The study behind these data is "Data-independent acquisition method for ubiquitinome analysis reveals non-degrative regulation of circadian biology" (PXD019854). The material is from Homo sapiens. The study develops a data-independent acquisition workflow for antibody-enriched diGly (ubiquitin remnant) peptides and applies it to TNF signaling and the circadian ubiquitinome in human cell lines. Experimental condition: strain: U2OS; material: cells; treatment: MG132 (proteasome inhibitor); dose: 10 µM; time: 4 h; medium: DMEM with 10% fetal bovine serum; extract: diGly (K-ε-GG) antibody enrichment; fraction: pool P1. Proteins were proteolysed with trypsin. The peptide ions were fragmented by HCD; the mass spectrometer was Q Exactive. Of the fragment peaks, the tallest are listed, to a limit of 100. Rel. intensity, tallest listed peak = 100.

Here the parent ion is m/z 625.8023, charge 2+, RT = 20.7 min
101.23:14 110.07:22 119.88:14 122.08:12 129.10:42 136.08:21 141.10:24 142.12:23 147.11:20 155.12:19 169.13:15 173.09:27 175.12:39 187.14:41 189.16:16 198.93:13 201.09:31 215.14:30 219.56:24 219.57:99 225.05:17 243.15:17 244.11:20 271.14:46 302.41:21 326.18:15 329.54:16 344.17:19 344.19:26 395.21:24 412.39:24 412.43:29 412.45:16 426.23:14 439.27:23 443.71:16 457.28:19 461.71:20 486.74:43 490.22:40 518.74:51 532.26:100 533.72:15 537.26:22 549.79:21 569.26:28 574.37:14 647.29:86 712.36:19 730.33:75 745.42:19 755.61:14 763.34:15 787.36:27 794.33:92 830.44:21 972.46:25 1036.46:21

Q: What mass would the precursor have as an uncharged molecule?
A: The neutral mass is 1249.590 Da, from (m/z − 1.00728) × 2.

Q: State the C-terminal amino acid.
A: Arginine [R].

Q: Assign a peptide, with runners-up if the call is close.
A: LTK(gg)M(ox)DGNWR (prob. 99%)

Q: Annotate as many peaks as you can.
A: y4 (532.26); y6 (794.33); y5 (647.29); y6-CH4SO (730.33); y7^2+ (518.74); y7-CH4SO^2+ (486.74); a2 (187.14); y1 (175.12); b2 (215.14); y8^2+ (569.26); y7-CH4SO (972.46); b3-H2O (439.27); y8-CH4SO^2+ (537.26); y7 (1036.46); y2-NH3 (344.17); b3 (457.28); b6-CH4SO (712.36)